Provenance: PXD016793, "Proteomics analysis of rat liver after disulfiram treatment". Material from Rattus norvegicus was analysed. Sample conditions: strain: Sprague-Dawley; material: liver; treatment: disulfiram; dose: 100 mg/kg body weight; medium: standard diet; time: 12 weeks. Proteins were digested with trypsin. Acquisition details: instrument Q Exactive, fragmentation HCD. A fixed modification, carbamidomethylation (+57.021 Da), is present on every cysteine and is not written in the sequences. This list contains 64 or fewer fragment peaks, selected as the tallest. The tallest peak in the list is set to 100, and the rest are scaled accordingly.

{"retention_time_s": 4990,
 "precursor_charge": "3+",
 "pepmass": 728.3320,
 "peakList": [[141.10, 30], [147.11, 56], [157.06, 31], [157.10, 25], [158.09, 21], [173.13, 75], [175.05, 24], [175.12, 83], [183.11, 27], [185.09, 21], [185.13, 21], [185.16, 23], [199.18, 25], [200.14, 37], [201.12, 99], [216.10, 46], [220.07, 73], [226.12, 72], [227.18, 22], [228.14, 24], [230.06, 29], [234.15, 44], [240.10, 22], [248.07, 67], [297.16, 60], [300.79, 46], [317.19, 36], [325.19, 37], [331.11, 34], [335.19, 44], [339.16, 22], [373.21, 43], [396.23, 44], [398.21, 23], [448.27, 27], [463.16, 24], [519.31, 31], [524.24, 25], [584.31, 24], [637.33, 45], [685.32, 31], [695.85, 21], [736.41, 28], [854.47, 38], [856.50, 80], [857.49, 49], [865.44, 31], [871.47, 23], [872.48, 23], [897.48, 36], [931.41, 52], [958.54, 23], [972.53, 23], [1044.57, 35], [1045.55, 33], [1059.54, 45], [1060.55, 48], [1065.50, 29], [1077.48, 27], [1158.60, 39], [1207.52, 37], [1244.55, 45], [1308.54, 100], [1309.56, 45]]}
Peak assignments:
147.11: y1
234.15: y2
335.19: y3
448.27: y4
519.31: y5
1207.52: y10
1308.54: y11
248.07: b2
463.16: b4
230.06: b2-H2O
331.11: b3-H2O
220.07: a2
373.21: internal ALTS
Rank 1: CSTNLSLVTDCM(ox)EHALTSK
Assignment confidence: almost certain
Mods: oxidation on M12 | Chemical formula: C87H147N25O34S3 | Monoisotopic mass: 2181.9704 Da | Error: +1.7 ppm | Measured neutral mass: 2181.974 Da | Order not shown by the fragments: C1-S2, T3-N4, L5-V8, D10-H14